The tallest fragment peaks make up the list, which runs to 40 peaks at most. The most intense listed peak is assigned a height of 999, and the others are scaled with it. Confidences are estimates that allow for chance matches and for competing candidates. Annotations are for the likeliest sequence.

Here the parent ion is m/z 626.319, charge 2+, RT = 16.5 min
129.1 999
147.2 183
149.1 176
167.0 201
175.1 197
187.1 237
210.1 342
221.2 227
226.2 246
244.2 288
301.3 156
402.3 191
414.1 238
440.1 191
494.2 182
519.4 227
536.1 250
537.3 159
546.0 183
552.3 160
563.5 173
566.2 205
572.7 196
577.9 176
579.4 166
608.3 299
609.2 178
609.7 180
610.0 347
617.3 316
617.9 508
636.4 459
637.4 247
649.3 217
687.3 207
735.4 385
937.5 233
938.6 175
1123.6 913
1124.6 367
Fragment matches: 175.1 is y1 +R | 636.4 is y5 | 735.4 is y6 +V | 937.5 is y8 +SD | 1123.6 is y10 +GE | 687.3 is b7 | 402.3 is y3 or b4 | 617.3 is parent-H2O^2+ | 637.4 is y5 13C | 938.6 is y8 13C | 1124.6 is y10 13C
First choice: KGESDVAYVQR
Match confidence: 0.99
Competing matches: nothing close
Modifications: none; Formula: C53H86N16O19; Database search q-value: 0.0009; Source protein: Coiled-coil domain-containing protein 137 (Ccdc137, Q8R0K4); Location: 118-128; Observed mass: 1250.623 Da

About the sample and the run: Organism: Mus musculus. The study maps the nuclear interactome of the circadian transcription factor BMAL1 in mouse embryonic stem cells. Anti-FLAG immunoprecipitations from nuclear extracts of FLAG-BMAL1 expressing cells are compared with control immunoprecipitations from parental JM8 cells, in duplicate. The sample: strain: embryonic stem cells; material: nuclear extract; genotype: FLAG-BMAL1 expressing; treatment: anti-FLAG immunoprecipitation; extract: anti-FLAG pull-down, on-bead tryptic digest. Protease: trypsin. Fragmentation by HCD; spectra measured on LTQ Orbitrap. MS2 resolution: low (0.5 m/z tolerance).